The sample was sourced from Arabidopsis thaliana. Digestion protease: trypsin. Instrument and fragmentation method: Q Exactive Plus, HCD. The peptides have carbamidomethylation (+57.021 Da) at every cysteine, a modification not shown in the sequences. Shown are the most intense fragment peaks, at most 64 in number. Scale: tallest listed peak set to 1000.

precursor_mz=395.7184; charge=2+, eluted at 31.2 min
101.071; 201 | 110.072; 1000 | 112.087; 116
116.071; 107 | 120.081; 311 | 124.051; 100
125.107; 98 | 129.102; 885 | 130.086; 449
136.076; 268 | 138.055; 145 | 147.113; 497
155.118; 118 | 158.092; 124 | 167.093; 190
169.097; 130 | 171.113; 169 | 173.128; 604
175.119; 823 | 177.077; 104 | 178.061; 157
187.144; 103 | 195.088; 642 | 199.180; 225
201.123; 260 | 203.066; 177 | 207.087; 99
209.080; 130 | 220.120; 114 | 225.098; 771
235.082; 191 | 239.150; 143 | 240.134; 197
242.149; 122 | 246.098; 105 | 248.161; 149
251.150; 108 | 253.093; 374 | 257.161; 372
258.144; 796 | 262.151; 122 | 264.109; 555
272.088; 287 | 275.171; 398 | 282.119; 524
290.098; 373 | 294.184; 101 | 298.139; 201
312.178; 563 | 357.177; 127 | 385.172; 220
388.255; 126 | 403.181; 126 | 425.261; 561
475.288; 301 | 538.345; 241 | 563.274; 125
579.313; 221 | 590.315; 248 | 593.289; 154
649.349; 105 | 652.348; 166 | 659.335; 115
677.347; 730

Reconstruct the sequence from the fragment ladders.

Precursor m/z 395.7184 at 2+ works out to 789.422 Da neutral mass.

y ladder, read from the C-terminal end, beginning with water plus a proton (19.018):
y1 147.113: +128.095 = K
y2 275.171: +128.058 = Q
y3 388.255: +113.084 = L/I
y4 475.288: +87.033 = S
y5 590.315: +115.027 = D
y6 677.347: +87.032 = S
From the last y ion to the intact peptide (MH+): 113.08 = L/I

Take a proton (1.007) as the start and read the b series from the N-terminus:
b2 201.123: +200.116 = a gap that may be L/I + S, or T + V (this step gives no order)
b4 403.181: +202.058 = a gap that may be A + M, or D + S (this step gives no order)
MH+ minus water minus the last b ion: 369.24 = a stretch that the mass alone does not identify

LSDSIQK is the matched peptide, and its calculated mass is 789.423 Da. The steps do not tell L from I, so the letters chosen there are not shown by the ladders.

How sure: very strong, 99%
Annotated peaks: y1+ 147.113, y2+ 275.171, y3+ 388.255, y4+ 475.288, y5+ 590.315, y6+ 677.347, b2+ 201.123, b4+ 403.181, y1-H2O+ 129.102, y1-NH3+ 130.086, y2-H2O+ 257.161, y2-NH3+ 258.144, y6-H2O+ 659.335, b3-H2O+ 298.139, b4-H2O+ 385.172, a2+ 173.128, internal SDS-H2O 272.088, internal SDS 290.098, imm Q 101.071